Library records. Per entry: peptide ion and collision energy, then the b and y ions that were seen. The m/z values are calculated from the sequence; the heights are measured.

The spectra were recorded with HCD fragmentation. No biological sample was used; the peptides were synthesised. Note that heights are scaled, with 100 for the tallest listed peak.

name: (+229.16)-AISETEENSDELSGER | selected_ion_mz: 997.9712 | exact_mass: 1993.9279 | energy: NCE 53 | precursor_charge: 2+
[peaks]
175.119   45 = y1
301.207   100 = b1
304.162   4 = y2
361.183   5 = y3
414.291   30 = b2
448.215   6 = y4
501.323   17 = b3
561.299   6 = y5
630.366   15 = b4
690.342   6 = y6
731.414   7 = b5
860.456   4 = b6
989.499   1 = b7

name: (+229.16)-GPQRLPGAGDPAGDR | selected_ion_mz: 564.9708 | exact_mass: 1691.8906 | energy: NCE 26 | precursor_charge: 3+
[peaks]
175.119   7 = y1
515.257   50 = y5
589.828   100 = b10++
759.897   21 = b14++

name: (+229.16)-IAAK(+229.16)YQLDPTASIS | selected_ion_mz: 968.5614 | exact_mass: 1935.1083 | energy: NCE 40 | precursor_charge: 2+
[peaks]
219.134   4 = y2
343.254   27 = b1
414.291   19 = b2
485.328   14 = b3
623.900   12 = b7++
681.413   100 = b8++
729.940   4 = b9++
780.464   6 = b10++
815.982   1 = b11++
842.586   10 = b4
859.498   2 = b12++
1005.650   5 = b5
1133.708   7 = b6
1246.792   1 = b7
1361.819   5 = b8

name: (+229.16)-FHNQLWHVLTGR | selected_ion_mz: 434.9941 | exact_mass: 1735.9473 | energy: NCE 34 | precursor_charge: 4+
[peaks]
175.119   12 = y1
232.140   7 = y2
257.652   19 = b2++
314.674   24 = b3++
333.188   53 = y3
341.703   18 = y6++
377.239   36 = b1
378.703   58 = b4++
398.212   10 = b7+++
431.235   4 = b8+++
434.743   10 = y7++
435.245   42 = b5++
446.272   100 = y4
454.246   1 = y11+++
491.285   2 = y8++
514.298   26 = b2
528.285   5 = b6++
545.341   37 = y5
555.314   2 = y9++
596.814   9 = b7++
612.336   2 = y10++
628.340   5 = b3
682.399   11 = y6
756.399   4 = b4
868.479   5 = y7
869.483   10 = b5
981.563   1 = y8
1055.562   5 = b6

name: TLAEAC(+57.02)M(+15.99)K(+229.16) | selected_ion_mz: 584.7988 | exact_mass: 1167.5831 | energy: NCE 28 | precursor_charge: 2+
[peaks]
215.139   57 = b2
286.176   39 = b3
376.276   28 = y1
377.693   39 = y4++
415.219   26 = b4
442.214   18 = y5++
477.733   100 = y6++
486.256   12 = b5
523.311   42 = y2
534.275   10 = y7++
646.286   3 = b6
683.342   77 = y3
754.379   68 = y4
883.422   38 = y5
954.459   38 = y6

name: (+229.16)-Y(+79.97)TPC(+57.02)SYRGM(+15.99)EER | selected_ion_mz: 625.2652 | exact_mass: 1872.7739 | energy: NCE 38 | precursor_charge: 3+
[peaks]
175.119   72 = y1
304.162   100 = y2
433.204   11 = y3
473.200   16 = b1
478.716   3 = y7++
522.232   4 = y8++
574.248   67 = b2
602.248   2 = y9++
619.267   54 = b7++
637.261   10 = y5
647.778   10 = b8++
650.774   4 = y10++
671.300   3 = b3
701.298   3 = y11++
721.296   5 = b9++
785.817   9 = b10++
831.331   15 = b4
850.338   8 = b11++
918.363   7 = b5
1081.426   2 = b6

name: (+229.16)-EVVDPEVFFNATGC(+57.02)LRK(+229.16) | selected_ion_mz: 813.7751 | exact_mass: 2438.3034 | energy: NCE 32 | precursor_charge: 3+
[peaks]
359.213   15 = b1
376.276   8 = y1
431.760   2 = y5++
458.281   11 = b2
482.284   1 = y6++
517.803   2 = y7++
557.350   10 = b3
574.824   3 = y8++
648.358   4 = y9++
672.377   69 = b4
721.892   7 = y10++
771.427   10 = y11++
862.513   3 = y5
884.474   100 = y13++
898.472   13 = b6
941.988   8 = y14++
963.561   4 = y6
991.522   6 = y15++
997.540   8 = b7
1032.525   2 = b16++
1034.598   3 = y7
1041.056   6 = y16++
1144.609   2 = b8
1148.641   4 = y8
1295.709   2 = y9
1442.778   2 = y10